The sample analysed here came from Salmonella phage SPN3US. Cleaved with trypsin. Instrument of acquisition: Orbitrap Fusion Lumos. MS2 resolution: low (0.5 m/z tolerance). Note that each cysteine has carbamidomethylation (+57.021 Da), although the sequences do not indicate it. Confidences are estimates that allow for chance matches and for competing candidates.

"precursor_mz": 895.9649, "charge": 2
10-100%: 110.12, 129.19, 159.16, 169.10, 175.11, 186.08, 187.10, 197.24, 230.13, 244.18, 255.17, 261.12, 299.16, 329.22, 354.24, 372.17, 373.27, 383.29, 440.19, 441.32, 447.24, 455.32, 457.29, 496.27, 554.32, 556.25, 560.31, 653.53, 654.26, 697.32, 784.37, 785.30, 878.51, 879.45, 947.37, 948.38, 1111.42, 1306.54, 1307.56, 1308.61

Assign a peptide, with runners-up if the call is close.
SVGQIPVYYSHLNTGR
Est. probability: 99%
Next best: n/a

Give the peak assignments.
175.11 = y1 | 447.24 = y4 | 560.31 = y5 | 697.32 = y6 | 784.37 = y7 | 947.37 = y8 | 556.25 = y9++ | 1306.54 = y11 | 187.10 = b2 | 244.18 = b3 | 372.17 = b4 | 169.10 = b2-H2O | 354.24 = b4-H2O | 159.16 = a2 | 457.29 = a5 | 554.32 = a6 | 110.12 = Imm-H | 373.27 = b4 13C